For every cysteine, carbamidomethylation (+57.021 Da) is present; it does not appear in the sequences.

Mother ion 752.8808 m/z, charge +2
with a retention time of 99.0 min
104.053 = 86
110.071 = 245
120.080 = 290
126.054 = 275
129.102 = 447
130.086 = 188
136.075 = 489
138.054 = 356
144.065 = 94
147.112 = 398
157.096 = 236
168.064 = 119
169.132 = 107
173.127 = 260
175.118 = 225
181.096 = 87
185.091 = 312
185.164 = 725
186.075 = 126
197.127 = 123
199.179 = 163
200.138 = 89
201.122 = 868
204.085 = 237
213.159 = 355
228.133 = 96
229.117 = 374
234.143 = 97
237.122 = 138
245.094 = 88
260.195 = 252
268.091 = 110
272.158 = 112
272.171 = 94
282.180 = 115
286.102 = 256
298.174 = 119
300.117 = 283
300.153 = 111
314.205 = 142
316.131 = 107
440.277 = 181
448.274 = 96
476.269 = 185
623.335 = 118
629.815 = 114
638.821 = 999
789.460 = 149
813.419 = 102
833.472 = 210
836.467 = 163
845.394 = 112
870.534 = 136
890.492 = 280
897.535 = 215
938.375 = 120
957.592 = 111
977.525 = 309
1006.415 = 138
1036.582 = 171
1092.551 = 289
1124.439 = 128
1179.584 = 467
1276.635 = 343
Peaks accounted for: 147.112 [y_1] | 260.195 [y_2] | 476.269 [y_4] | 623.335 [y_5] | 833.472 [y_7] | 890.492 [y_8] | 977.525 [y_9] | 1092.551 [y_10] | 1179.584 [y_11] | 1276.635 [y_12] | 638.821 [y_12++] | 229.117 [b_2] | 129.102 [y_1-H2O] | 130.086 [y_1-NH3] | 629.815 [y_12-H2O++] | 201.122 [a_2] | 298.174 [a_3] | 300.117 [int. PSD] | 120.080 [immonium F]
Top candidate: VEPSDSGPLFSELK
Probability: 99%
Also possible: none close
Chemical formula: C67H105N15O24 | Calculated mass: 1503.7457 Da | Precursor mass error: +0.9 ppm | Intensity explained: 45% | Bond coverage: 10 of 13 | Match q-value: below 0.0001 | Protein: non-specific serine/threonine protein kinase (VRK1, A0A671XG79) | Protein's organism: Sparus aurata | Precursor neutral mass: 1503.747 Da | Residues the ladder does not order: V1-E2, P8-L9, S11-E12

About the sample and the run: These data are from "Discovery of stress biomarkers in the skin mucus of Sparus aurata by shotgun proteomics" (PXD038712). Sample organism: Sparus aurata. The digesting enzyme was trypsin. MS/MS acquired on Q Exactive.